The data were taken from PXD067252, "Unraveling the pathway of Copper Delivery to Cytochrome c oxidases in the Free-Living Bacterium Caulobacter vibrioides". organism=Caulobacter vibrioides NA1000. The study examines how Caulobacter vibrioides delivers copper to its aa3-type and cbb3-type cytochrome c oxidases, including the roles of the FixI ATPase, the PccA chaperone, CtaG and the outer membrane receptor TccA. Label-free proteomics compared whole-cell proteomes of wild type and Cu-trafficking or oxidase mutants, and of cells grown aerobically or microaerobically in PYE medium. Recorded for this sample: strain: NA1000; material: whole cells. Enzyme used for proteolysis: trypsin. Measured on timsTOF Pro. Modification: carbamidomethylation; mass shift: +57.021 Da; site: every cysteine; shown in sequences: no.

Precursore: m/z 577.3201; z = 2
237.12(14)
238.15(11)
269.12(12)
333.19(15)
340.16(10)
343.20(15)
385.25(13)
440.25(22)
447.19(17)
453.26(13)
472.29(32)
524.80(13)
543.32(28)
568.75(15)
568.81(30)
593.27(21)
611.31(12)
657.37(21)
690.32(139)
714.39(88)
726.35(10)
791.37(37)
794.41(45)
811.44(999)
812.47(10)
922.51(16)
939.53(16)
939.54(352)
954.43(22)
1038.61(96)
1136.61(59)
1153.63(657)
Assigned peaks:
y3 +PLR	385.25
y4 +S	472.29
y5 +A	543.32
y6 +N	657.37
y7 +G	714.39
y8 +P	811.44
y9 +K	939.54
y10 +V	1038.61
b3 +DVK	343.20
b4 +P	440.25
b6 +GN	611.31
y8-17	794.41
y9-17	922.51
parent-17^2	568.81
parent	1153.63
int PGN	269.12
int PGNA	340.16
Best hit: DVKPGNASPLR
Estimated probability: 99%
Theoretical neutral mass: 1152.6251 Da | Precursor mass error: +0.5 ppm | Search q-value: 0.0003 | Source protein: Large ribosomal subunit protein uL2 (rplB, B8H4D7) | Precursor neutral mass: 1152.626 Da | Termini: one end was not made by the enzyme | Stretches of unproven order: P9-R11